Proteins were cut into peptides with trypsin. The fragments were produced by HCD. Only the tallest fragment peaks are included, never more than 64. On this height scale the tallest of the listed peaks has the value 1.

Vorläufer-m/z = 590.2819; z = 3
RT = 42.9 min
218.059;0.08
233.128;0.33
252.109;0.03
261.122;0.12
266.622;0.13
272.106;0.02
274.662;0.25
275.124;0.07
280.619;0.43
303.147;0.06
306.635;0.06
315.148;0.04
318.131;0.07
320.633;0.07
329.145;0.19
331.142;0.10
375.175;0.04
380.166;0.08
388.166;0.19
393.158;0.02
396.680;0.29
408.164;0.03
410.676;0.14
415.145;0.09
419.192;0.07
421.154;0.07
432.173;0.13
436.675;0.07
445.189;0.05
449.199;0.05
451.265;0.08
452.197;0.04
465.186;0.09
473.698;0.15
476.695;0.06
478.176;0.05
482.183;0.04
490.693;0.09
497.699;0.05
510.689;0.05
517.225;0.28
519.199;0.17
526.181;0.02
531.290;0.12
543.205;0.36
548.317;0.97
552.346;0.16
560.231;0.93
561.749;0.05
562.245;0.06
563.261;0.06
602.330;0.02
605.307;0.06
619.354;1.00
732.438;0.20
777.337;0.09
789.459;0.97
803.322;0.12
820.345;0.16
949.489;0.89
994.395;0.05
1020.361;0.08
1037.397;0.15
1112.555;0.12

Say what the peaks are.
451.27 is y3, 548.32 is y4, 274.66 is y4++, 619.35 is y5, 732.44 is y6, 789.46 is y7, 949.49 is y8, 1112.56 is y9, 605.31 is y10++, 318.13 is b2, 432.17 is b3, 560.23 is b4, 280.62 is b4++, 329.15 is b5++, 820.35 is b6, 410.68 is b6++, 490.69 is b7++, 1037.40 is b8, 519.20 is b8++, 531.29 is y4-NH3, 602.33 is y5-NH3, 415.15 is b3-NH3, 543.21 is b4-NH3, 272.11 is b4-NH3++, 320.63 is b5-NH3++, 803.32 is b6-NH3, 482.18 is b7-NH3++, 510.69 is b8-NH3++, 218.06 is int. C[Carbamidomethyl]G, 233.13 is int. PY-CO, 252.11 is int. HN, 261.12 is int. PY, 331.14 is int. C[Carbamidomethyl]GI, 380.17 is int. HNQ, 421.15 is int. PYC[Carbamidomethyl], 478.18 is int. PYC[Carbamidomethyl]G

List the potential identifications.
[Carbamyl]-HHNQPYC[Carbamidomethyl]GIAPYIR
Estimated confidence: 99%
Competing matches: none found